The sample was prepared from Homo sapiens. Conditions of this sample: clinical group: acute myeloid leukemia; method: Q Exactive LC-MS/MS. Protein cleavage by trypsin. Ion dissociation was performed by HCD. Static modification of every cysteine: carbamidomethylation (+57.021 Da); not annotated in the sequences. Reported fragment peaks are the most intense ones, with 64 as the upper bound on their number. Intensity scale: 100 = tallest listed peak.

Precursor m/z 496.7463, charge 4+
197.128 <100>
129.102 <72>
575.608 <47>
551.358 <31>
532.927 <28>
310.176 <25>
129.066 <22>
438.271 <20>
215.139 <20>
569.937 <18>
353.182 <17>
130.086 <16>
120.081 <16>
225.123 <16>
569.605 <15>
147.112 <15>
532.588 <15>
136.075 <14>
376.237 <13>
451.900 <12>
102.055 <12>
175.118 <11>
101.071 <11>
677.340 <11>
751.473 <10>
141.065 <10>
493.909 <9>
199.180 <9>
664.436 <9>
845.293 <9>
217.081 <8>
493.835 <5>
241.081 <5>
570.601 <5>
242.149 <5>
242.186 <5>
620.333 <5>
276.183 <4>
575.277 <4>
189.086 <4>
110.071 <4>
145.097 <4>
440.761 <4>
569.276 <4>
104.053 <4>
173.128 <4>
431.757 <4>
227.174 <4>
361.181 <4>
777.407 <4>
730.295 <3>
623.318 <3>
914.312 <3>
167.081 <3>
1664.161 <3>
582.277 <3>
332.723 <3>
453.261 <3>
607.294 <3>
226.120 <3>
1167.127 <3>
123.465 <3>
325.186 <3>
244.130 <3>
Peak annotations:
ion	m/z
y1-H2O	129.102
y4	551.358
y2	310.176
y3	438.271
a2	215.139
b3-H2O	353.182
y1-NH3	130.086
b2-H2O	225.123
y1	147.112
imm Y	136.075
y6++	376.237
y11+++	451.900
a1	102.055
imm Q	101.071
y11++	677.340
y6	751.473
y5	664.436
y4++	276.183
y7++	440.761
imm M	104.053
y7-H2O++	431.757
y5++	332.723
Candidates, best first: {"ELQEMDKDDESLIKYK": 0.99}
Modified residues: none | Precursor mass error: +2.7 ppm | Matched intensity: 45% | Backbone bonds with an ion: 8 of 15 | Neutral mass: 1982.956 Da | Order not shown by the fragments: E1-M5, D6-D9